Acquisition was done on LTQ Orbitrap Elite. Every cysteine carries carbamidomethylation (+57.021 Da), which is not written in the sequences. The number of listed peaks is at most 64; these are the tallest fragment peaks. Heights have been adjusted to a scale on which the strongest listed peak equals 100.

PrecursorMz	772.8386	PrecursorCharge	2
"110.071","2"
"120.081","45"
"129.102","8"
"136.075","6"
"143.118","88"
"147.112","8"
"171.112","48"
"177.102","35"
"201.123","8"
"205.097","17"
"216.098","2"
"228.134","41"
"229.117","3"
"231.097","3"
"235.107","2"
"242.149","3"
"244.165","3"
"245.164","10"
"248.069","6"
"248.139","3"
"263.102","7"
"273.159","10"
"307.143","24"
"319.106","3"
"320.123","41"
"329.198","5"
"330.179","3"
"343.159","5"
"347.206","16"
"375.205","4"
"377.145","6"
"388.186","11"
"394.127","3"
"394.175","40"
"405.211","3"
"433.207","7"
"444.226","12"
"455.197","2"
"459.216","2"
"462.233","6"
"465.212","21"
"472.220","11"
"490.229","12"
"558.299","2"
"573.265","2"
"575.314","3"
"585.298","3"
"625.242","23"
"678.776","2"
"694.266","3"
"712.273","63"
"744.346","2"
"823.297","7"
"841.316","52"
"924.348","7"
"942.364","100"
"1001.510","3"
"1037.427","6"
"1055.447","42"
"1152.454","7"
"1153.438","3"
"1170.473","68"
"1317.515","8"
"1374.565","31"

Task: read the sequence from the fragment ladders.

The precursor sits at m/z 772.8386 with charge 2+, so the neutral mass is 1543.663 Da.

From the C-terminus, the y series, with water plus one proton (19.018) as its origin:
y1 147.112: +128.094 = K
y2 307.143: +160.031 = C(+57.02)
y3 394.175: +87.032 = S
y4 465.212: +71.037 = A
y5 625.242: +160.030 = C(+57.02)
y6 712.273: +87.031 = S
y7 841.316: +129.043 = E
y8 942.364: +101.048 = T
y9 1055.447: +113.083 = L/I
y10 1170.473: +115.026 = D
y12 1374.565: +204.092 = possibly F + G
The whole peptide (MH+) lies 170.10 above the last y ion, matching possibly A + V, or G + L/I

For the b series, read from the N-terminus and start from a proton (1.007):
b2 171.112: +170.105 = possibly A + V, or G + L/I
b3 228.134: +57.022 = G
b4 375.205: +147.071 = F
b5 490.229: +115.024 = D

What the steps support is <gap 170.105>GFDLTESCASCK; they leave the rest open. Leu and Ile weigh the same, so both are written L.

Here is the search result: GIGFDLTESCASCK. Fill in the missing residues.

Gap 170.105 -> GI (170.106)
Total: 1543.665 Da calculated, 1543.663 Da from the precursor.

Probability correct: 99%
Peak labels:
- 120.08: Imm-F
- 129.10: y1-H2O+
- 143.12: a2+
- 147.11: y1+
- 171.11: b2+
- 177.10: GF-CO internal
- 201.12: DL-CO internal
- 205.10: GF internal
- 228.13: b3+
- 229.12: DL internal
- 231.10: TE internal
- 235.11: FD-CO internal
- 248.07: SC internal
- 263.10: FD internal
- 307.14: y2+
- 319.11: SCA internal
- 320.12: GFD internal
- 347.21: a4+
- 375.21: b4+
- 377.15: y3-NH3+
- 394.18: y3+
- 433.21: IGFD internal
- 462.23: a5+
- 465.21: y4+
- 472.22: b5-H2O+
- 490.23: b5+
- 585.30: b6-H2O+
- 625.24: y5+
- 678.78: y12-H2O++
- 694.27: y6-H2O+
- 712.27: y6+
- 841.32: y7+
- 924.35: y8-H2O+
- 942.36: y8+
- 1037.43: y9-H2O+
- 1055.45: y9+
- 1152.45: y10-H2O+
- 1153.44: y10-NH3+
- 1170.47: y10+
- 1374.57: y12+